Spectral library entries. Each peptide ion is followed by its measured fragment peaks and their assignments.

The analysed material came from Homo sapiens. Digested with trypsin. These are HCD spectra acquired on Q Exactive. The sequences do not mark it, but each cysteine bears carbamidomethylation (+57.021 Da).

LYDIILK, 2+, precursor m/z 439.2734
69.532	3	?
70.066	24	?
72.082	9	?
74.061	4	?
84.045	2	?
84.081	9	immonium K-NH3
86.097	100	immonium L/I
87.056	1	?
88.040	2	immonium D
101.071	1	?
102.055	1	?
110.072	8	?
120.081	22	?
129.102	13	y1-H2O
130.087	6	y1-NH3
136.076	42	immonium Y
143.118	2	?
147.113	12	y1
157.134	1	?
159.092	2	?
166.061	2	?
171.113	1	?
175.119	2	?
181.109	1	?
192.077	1	?
199.180	3	internal II-CO
201.124	3	internal DI-CO
209.104	5	?
215.140	1	?
227.176	4	internal II
229.119	10	internal DI
229.154	8	?
242.187	2	y2-H2O
249.160	26	a2
260.197	17	y2
277.155	3	b2
279.096	2	internal YD
301.129	6	?
342.202	13	internal DII
364.186	1	a3
370.210	2	?
373.280	7	y3
392.181	14	b3
431.767	1	?
448.198	3	?
455.287	2	internal DIIL
460.249	1	?
477.272	3	a4
486.365	5	y4
505.267	5	b4
601.392	17	y5
630.304	1	?
648.316	1	?
764.456	13	y6
Confidence in the match: 99%

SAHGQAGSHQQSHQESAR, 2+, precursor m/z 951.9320
175.119	20	y1
195.087	5	internal HG
246.155	6	y2
278.124	20	b3-H2O
296.135	28	b3
323.145	8	internal HGQ
333.187	26	y3
353.156	18	b4
370.182	12	?
394.181	6	internal HQQ
453.219	5	a5
462.230	18	y4
481.215	31	b5
524.257	7	a6
534.242	6	b6-H2O
552.252	30	b6
590.288	24	y5
609.272	13	b7
678.295	7	b8-H2O
696.304	12	b8
727.346	22	y6
767.342	10	y14-NH3²⁺
775.855	4	y14²⁺
786.346	4	?
795.360	6	y15-H2O²⁺
795.854	9	y15-NH3²⁺
804.365	58	y15²⁺
814.378	31	y7
815.371	16	?
816.360	4	?
833.363	15	b9
855.378	4	?
855.874	5	b17-H2O²⁺
863.890	8	y16-H2O²⁺
864.385	19	y16-NH3²⁺
872.895	83	y16²⁺
908.410	8	y17²⁺
921.914	7	?
925.409	12	y8-NH3
928.410	4	?
933.919	12	?
934.417	21	?
942.439	29	y8
942.925	42	parent-H2O²⁺
943.423	100	parent-NH3²⁺
961.422	16	b10
1053.472	7	y9-NH3
1070.496	30	y9
1072.488	4	?
1089.480	16	b11
1158.499	5	b12-H2O
1176.510	5	b12
1207.556	28	y10
1294.586	18	y11
1313.571	8	b13
1334.585	5	y12-NH3
1351.608	51	y12
1422.644	41	y13
1441.628	6	b14
1550.698	11	y14
1570.667	10	b15
1590.711	5	y15-NH3
1607.724	34	y15
1728.749	5	b17
Confidence in the match: 99%

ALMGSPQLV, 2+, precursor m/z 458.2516
70.066	21	immonium P
72.081	35	immonium V
74.061	2	?
84.045	15	immonium Q-NH3
84.081	9	?
86.097	100	immonium L/I
97.721	2	?
101.071	8	immonium Q
102.055	2	?
104.053	10	immonium M
110.072	4	?
115.087	7	?
118.086	27	y1
120.081	20	?
129.066	2	?
129.102	8	?
130.086	2	?
136.076	3	?
147.113	3	?
157.133	40	a2
175.119	3	?
185.128	21	b2
185.165	2	?
198.124	2	internal PQ-CO
199.181	2	?
215.139	2	?
217.136	2	internal LM-CO
226.118	32	internal PQ
231.170	14	y2
233.165	2	?
242.150	2	internal QL
243.145	4	?
245.131	2	internal LM
265.144	2	?
271.148	3	?
276.102	2	internal MGS
287.655	3	?
295.139	3	internal SPQ-H2O
297.155	3	?
313.151	3	internal SPQ
322.177	2	?
329.129	2	?
329.181	2	?
339.202	9	internal PQL
347.138	2	?
370.173	2	internal GSPQ
384.225	2	?
390.181	2	?
410.241	2	?
432.227	4	a5
439.255	4	y4-NH3
442.210	4	b5-H2O
456.281	9	y4
460.220	13	b5
465.245	2	?
483.202	2	?
483.257	2	?
501.212	6	?
557.277	2	b6
574.303	3	?
596.283	3	?
614.297	3	?
667.320	5	b7-H2O
685.332	6	b7
Confidence in the match: 98%